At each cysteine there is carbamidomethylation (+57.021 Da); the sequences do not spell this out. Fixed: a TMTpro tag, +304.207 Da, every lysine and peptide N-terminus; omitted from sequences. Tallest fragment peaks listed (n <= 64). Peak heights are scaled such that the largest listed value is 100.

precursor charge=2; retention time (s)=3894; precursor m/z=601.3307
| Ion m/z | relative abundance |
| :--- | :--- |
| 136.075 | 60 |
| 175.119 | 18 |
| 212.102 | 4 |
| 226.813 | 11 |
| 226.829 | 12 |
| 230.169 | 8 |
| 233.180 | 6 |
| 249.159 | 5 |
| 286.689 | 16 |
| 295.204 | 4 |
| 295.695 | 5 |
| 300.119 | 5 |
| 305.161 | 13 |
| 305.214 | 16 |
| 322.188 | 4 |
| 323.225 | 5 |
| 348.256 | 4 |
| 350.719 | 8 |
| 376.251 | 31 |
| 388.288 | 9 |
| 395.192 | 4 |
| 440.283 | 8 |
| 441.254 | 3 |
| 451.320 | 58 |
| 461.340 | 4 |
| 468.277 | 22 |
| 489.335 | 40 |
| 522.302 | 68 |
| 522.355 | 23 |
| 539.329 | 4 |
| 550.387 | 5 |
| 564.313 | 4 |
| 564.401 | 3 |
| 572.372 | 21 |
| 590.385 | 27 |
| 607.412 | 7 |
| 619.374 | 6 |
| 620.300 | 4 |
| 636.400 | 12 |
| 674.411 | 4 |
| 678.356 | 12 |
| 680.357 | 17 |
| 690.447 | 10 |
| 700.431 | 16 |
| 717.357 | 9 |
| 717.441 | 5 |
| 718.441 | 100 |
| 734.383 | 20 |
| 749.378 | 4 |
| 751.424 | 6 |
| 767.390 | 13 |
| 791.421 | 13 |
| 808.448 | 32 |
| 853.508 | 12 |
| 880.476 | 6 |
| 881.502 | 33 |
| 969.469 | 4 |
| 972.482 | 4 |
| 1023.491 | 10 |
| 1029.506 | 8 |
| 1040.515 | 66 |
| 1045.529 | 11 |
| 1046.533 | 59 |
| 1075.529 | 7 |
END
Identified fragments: y1 +R at 175.119 | y2 +F at 322.188 | y4 +SI at 522.302 | y6 +PD at 734.383 | b1 +Y at 468.277 | b3 +PD at 680.357 | b4 +S at 767.390 | b5 +I at 880.476 | y2-NH3 at 305.161 | y5-NH3 at 620.300 | y6-NH3 at 717.357 | b4-H2O at 749.378 | a1 at 440.283 | PDS internal at 300.119 | imm(Y) at 136.075 | tag ion at 305.214
Candidate: YPDSIFR
Probability correct: 98%
Modified residues: only the fixed ones; Molecular formula: C50[13C]7H85N11[15N]2O15; Error: +0.4 ppm; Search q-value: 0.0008; Protein match: Uncharacterized protein (Bd1012, Q6MP53); Position in protein: 390-396; Protein's organism: Bdellovibrio bacteriovorus
Another precursor seems to contribute: AITQYIGDNAK (3+), giving y1 at 451.320 | b2 at 489.335 | y2 at 522.355 | b3 at 590.385 | y3 at 636.400 | b4 at 718.441 | y4 at 751.424 | y5 at 808.448 | b5 at 881.502

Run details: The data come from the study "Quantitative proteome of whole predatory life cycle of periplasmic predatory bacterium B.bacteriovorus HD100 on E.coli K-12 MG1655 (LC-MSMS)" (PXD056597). The sample material stems from Bdellovibrio bacteriovorus HD100. The sample: strain: HD100 and K-12 MG1655; material: cell pellet; genotype: wild type; medium: Ca/HEPES buffer. The protein sample was treated with trypsin for digestion. Recorded on Orbitrap Fusion Lumos.